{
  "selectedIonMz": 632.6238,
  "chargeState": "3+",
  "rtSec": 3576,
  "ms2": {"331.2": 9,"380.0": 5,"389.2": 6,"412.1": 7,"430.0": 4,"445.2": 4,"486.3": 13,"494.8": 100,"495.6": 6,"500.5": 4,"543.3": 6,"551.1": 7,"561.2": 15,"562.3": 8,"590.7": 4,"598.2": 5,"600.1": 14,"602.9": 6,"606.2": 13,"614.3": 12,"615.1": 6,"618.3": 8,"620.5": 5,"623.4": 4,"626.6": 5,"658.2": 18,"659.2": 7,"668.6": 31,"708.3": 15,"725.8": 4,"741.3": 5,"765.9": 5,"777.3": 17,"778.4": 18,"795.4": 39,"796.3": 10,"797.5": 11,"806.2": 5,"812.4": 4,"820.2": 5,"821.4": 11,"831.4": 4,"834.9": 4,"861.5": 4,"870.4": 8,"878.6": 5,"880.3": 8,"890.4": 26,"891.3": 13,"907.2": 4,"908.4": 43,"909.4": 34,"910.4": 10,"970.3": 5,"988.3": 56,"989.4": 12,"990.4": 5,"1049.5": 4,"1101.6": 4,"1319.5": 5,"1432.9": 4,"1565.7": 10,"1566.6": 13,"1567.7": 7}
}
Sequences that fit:
#1 [TMT6plex]-SEDFSLPAY[Phospho]MDRR - 0.99
Modifications: a TMT 6/10/11-plex tag on the N-terminus and phosphorylation on Y9
Calculated monoisotopic mass: 1894.8488 Da
Precursor mass error: +0.4 ppm
Explained intensity: 55%
Backbone bonds with an ion: 8 of 12
Source protein: Cytochrome c oxidase subunit 4 isoform 1, mitochondrial (COX4I1, P13073)
Residues the ladder does not order: S1-D3, P7-A8, M10-D11
Peaks accounted for: 494.8 [y7 2+], 988.3 [y7], 908.4 [b6], 795.4 [b5], 668.6 [y10 2+], 890.4 [b6-H2O], 777.3 [b5-H2O], 561.2 [b3], 708.3 [b4], 989.4 [y7 isotope], 1565.7 [b11], 796.3 [b5 isotope], 331.2 [y2], 551.1 [y8 2+], 543.3 [b3-H2O], 1319.5 [b9], 820.2 [y5], 626.6 [precursor-H2O 3+], 861.5 [b12 2+], 1101.6 [y8]

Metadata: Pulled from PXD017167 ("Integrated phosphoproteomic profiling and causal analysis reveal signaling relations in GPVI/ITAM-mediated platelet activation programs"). Sampled organism(s): Homo sapiens. Sample conditions: material: washed platelets; clinical group: healthy; extract: phosphotyrosine immunoaffinity enriched peptides. Digestion was done with trypsin. Peptides were fragmented with CID and the spectra were recorded on Orbitrap Fusion ETD. Fragment tolerance: 0.5 m/z.